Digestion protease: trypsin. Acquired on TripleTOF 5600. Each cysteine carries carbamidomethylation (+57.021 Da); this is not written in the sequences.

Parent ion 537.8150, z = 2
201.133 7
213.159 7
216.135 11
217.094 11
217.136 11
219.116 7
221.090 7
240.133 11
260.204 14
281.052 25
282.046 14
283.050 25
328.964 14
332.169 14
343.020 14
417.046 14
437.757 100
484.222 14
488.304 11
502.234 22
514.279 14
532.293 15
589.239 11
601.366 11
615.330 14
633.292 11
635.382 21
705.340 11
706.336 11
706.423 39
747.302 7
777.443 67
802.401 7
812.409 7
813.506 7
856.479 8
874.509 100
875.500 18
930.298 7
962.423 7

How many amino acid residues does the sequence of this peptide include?
Number of residues: 10.

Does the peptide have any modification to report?
None.

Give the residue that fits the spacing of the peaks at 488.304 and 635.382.
The gap amounts to 147.078; the matching residue is phenylalanine (F) at residue mass 147.068.

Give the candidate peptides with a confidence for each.
SLPAAFDLLK
Confidence: confident

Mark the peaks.
488.304 y4, 635.382 y5, 706.423 y6, 777.443 y7, 874.509 y8, 437.757 y8++, 856.479 y8-H2O, 219.116 int(AF), 240.133 int(PAA), 502.234 int(PAAFD)

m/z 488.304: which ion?
The peak at m/z 488.304 is assigned to y4, which represents the last 4 residues (DLLK), charge 1+.